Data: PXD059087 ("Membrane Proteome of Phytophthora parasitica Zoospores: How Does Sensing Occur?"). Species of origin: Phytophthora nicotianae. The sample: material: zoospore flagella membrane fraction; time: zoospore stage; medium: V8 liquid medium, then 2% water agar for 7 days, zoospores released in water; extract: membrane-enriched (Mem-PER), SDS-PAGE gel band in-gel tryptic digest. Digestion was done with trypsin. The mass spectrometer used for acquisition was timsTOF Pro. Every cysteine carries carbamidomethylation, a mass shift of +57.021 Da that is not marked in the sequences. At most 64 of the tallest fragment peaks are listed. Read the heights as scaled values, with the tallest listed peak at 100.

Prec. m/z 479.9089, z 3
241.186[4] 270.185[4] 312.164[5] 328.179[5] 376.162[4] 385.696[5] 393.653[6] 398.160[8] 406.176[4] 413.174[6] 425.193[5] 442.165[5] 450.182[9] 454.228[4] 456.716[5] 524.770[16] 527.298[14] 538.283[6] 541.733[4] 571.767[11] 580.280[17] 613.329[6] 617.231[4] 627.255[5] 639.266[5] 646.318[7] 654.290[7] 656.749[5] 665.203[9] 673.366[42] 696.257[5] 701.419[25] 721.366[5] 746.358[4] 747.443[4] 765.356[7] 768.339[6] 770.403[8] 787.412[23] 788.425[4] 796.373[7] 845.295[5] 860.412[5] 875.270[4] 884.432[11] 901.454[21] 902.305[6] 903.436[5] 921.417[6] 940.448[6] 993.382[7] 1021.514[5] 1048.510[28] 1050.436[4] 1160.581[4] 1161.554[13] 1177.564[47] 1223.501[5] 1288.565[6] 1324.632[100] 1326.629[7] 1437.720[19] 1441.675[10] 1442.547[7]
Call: LFEFNNPWDKK [firm]
Modified residues: none; Formula: C69H96N16O18; Calculated mass: 1436.7089 Da; Precursor mass error: -2.8 ppm; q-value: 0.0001; Source protein: NADH dehydrogenase subunit 9 (nad9, A0A222AK38); Location: 175-185
Fragment annotation: 328.179 y5-H2O^2 | 376.162 internal-FNN | 385.696 y6-NH3^2 | 524.770 y8^2 | 580.280 y9-H2O^2 | 673.366 y5 | 765.356 b6 | 787.412 y6 | 884.432 y7-NH3 | 901.454 y7 | 1177.564 y9 | 1324.632 y10 | 1437.720 p